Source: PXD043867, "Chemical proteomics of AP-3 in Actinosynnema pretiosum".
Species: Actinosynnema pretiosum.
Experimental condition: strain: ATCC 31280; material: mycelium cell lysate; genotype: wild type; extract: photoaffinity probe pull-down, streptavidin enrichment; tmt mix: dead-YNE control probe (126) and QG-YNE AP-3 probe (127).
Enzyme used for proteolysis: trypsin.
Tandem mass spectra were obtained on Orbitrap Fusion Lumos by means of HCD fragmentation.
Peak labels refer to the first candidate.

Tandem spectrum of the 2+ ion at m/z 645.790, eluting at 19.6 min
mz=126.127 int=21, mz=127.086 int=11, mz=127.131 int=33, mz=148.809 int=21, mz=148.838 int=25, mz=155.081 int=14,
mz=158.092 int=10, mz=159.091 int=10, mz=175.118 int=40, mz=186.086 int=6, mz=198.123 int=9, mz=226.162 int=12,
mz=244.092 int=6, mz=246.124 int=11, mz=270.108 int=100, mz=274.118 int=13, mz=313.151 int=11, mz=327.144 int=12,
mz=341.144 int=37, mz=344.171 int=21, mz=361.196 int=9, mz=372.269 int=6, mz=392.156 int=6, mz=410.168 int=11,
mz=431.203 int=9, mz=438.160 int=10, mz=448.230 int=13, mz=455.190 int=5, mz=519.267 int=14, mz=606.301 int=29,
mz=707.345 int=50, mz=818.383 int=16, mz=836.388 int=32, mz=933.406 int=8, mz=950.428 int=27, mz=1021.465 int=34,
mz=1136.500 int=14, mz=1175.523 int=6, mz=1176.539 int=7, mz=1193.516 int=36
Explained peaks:
127.086	a2
155.081	b2
158.092	y1-NH3
159.091	Imm-W
175.118	y1
186.086	int(AN)
244.092	int(NE)
246.124	int(SW-CO)
270.108	b3
274.118	int(SW)
313.151	a4
341.144	b4
344.171	y2-NH3
361.196	y2
431.203	y3-NH3
438.160	b5-NH3
448.230	y3
455.190	b5
519.267	y4
606.301	y5
707.345	y6
818.383	y7-H2O
836.388	y7
933.406	y8-NH3
950.428	y8
1021.465	y9
1136.500	y10
1193.516	y11
Peptide call: PGDANETSASWR (99%)
Mods: none
Monoisotopic mass: 1289.5636 Da
Backbone bonds with an ion: 11 of 11
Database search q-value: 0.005
Organism: Actinosynnema pretiosum
Precursor neutral mass: 1289.565 Da
Order taken from the database: none